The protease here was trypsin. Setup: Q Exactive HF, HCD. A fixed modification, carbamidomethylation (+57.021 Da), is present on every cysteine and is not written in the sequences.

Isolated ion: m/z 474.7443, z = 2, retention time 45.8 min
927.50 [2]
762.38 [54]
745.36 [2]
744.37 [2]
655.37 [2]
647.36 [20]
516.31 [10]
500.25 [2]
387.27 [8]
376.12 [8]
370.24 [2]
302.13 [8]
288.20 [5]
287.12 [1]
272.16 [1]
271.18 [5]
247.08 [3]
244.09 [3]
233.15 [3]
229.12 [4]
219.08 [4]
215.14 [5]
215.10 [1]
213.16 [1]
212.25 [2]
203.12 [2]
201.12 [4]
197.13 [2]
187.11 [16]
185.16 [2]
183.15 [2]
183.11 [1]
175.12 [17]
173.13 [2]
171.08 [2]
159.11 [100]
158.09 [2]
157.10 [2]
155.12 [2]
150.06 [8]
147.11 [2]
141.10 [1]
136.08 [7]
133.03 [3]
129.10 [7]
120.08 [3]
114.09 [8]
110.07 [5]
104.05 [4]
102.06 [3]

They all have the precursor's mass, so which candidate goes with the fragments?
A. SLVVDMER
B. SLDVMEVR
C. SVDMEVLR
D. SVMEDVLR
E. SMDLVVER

Answer: C
Per candidate, the matched b and y ions number 2 for A, 2 for B, 8 for C, 5 for D and 2 for E.

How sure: confident, 99%
Peaks accounted for:
102.06  imm E
104.05  imm M
158.09  y1-NH3
159.11  a2
175.12  y1
185.16  internal VL-CO
187.11  b2
201.12  internal EV-CO
213.16  internal VL
215.10  internal VD
219.08  internal DM-CO
229.12  internal EV
247.08  internal DM
271.18  y2-NH3
288.20  y2
302.13  b3
370.24  y3-NH3
376.12  internal DME
387.27  y3
516.31  y4
647.36  y5
744.37  y6-H2O
745.36  y6-NH3
762.38  y6